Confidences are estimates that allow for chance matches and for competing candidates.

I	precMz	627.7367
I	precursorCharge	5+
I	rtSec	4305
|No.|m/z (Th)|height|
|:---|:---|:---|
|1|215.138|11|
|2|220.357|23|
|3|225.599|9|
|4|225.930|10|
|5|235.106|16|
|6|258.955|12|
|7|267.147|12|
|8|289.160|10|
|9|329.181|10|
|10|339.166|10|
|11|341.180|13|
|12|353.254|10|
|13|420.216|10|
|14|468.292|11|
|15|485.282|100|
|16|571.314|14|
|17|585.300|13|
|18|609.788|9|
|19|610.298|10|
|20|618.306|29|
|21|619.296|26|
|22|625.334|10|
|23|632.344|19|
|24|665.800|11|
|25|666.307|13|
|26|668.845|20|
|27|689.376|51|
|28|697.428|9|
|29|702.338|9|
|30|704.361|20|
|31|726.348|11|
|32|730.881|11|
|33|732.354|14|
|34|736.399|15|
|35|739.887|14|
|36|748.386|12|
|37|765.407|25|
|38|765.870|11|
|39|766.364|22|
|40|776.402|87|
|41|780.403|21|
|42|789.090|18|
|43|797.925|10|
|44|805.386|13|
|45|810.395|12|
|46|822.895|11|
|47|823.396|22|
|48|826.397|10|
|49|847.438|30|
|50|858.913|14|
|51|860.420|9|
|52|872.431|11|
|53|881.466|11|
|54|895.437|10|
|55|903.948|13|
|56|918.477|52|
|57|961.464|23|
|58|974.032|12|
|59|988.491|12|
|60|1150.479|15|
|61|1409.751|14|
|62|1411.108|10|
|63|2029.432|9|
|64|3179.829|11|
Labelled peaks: 780.403 y6, 895.437 y7 +D, 668.845 y12^2, 704.361 y13^2 +A, 739.887 y14^2 +A, 903.948 y17^2 +EAQ, 730.881 y14-H2O^2
First choice: KLISPESTVM[+15.9949]LLEAQAATGGIIDPHRNEK
Reliability: 60%
Measured neutral mass: 3133.647 Da

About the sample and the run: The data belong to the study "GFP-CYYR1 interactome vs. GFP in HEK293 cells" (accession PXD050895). The sample originates from Homo sapiens. The study asks which proteins interact with the previously uncharacterised protein CYYR1. HEK293 cells were transfected with GFP-CYYR1 or GFP alone, and lysates were purified on GFP-Trap resin and compared by label-free quantitative proteomics, with five biological replicates per condition. Experimental condition: strain: HEK293; material: cell lysate; extract: GFP-Trap affinity pull-down. The protease used was trypsin. Fragment spectra were generated by HCD and measured on Q Exactive HF-X.